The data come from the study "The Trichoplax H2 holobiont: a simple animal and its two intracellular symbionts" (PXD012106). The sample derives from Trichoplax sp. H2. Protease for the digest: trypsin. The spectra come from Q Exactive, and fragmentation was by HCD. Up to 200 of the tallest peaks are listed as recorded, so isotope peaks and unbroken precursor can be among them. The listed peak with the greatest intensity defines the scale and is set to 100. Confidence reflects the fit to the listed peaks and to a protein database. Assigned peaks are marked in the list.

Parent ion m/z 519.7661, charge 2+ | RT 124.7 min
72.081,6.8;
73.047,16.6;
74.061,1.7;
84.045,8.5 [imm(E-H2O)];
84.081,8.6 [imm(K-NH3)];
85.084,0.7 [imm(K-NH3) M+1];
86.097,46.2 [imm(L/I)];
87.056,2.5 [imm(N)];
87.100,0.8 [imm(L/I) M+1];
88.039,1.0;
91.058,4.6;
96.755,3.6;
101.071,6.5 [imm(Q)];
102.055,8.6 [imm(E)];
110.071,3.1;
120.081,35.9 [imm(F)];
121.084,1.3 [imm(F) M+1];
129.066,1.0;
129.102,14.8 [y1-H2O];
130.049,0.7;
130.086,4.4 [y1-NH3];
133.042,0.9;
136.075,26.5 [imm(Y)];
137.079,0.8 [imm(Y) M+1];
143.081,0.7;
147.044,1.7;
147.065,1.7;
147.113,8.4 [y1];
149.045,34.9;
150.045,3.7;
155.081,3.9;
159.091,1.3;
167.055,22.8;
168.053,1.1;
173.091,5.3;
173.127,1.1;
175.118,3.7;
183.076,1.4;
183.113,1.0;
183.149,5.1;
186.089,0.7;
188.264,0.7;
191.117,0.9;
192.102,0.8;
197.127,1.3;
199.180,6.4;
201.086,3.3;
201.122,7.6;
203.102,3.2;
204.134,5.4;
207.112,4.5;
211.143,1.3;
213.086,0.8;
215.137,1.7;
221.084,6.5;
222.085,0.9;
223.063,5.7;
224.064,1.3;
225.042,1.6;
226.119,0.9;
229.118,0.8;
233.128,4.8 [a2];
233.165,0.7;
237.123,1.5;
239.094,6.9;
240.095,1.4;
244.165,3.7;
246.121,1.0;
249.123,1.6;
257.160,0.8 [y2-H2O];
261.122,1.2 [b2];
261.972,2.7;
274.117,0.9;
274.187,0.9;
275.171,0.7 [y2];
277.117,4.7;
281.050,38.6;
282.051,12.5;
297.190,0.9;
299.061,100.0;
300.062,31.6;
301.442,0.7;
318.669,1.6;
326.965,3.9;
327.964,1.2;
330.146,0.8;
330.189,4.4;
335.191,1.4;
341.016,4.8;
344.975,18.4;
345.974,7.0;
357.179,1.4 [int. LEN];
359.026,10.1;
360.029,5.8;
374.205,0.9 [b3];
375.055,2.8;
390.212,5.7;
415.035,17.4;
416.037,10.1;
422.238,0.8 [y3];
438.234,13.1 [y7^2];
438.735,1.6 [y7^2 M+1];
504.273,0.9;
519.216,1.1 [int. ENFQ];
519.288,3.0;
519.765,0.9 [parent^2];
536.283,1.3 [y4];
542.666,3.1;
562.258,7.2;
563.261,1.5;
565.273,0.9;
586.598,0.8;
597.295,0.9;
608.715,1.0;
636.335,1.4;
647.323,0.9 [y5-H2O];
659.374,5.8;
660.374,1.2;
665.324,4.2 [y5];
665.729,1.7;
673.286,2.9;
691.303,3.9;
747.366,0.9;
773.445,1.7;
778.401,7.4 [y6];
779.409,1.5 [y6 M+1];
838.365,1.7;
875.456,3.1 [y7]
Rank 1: YPLENFQK
Est. probability: 0.99
Modified residues: none
Precursor mass error: -0.5 ppm
Intensity explained: 29%
Bonds covered: 7 of 7
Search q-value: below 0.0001
Protein match: (S)-3-amino-2-methylpropionate transaminase (TRIADDRAFT_60215, B3S7M1)
Protein positions: 260-267